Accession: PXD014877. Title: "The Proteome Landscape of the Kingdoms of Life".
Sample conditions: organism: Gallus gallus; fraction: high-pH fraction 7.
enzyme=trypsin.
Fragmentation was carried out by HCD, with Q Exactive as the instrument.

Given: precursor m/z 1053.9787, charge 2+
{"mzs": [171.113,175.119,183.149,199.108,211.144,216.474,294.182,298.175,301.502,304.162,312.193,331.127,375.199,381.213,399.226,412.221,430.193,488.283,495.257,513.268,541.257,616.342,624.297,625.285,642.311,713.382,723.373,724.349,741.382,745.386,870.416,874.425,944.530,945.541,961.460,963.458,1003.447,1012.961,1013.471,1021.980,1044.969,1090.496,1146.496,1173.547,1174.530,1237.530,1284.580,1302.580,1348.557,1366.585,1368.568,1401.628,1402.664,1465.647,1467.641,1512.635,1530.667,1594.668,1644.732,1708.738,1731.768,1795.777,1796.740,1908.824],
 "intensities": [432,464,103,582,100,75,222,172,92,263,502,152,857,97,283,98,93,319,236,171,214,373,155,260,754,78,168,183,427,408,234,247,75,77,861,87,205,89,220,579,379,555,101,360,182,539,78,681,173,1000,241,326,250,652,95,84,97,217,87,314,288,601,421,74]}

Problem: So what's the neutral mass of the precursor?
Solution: The neutral mass is 2105.943 Da, from (m/z − 1.00728) × 2.

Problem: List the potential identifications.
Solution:
  TPISNEVEM[+15.9949]ESEEQIAER | 0.99

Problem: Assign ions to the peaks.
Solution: y11 (1366.585); y8 (961.460); y3 (375.199); b6 (642.311); y11-64 (1302.580); y12 (1465.647); y15 (1795.777); b2 (199.108); precursor-64^2 (1021.980); y9 (1090.496); y10 (1237.530); b3 (312.193); y1 (175.119); a2 (171.113); b7 (741.382); y6 (745.386); precursor-18^2 (1044.969); y5 (616.342); y10-64 (1173.547); y4 (488.283); y14 (1708.738); y15-64 (1731.768); b4 (399.226); y2 (304.162); b6-17 (625.285); y7 (874.425); b5-18 (495.257); b8 (870.416); b3-18 (294.182); y17^2 (1003.447); b7-17 (724.349); y11-18 (1348.557); int. PIS (298.175); b5 (513.268); b7-18 (723.373); b6-18 (624.297); int. SNE (331.127); int. PI-28 (183.149); b10 (1146.496); int. PI (211.144); int. PISN (412.221); b4-18 (381.213); int. SNEV (430.193); y14-64 (1644.732); a7 (713.382)

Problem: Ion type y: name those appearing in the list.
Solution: y1, y2, y3, y4, y5, y6, y7, y8, y9, y10, y11, y12, y14, y15 and y17.

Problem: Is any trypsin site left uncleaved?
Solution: None present.

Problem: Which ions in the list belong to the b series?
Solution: b2, b3, b4, b5, b6, b7, b8 and b10.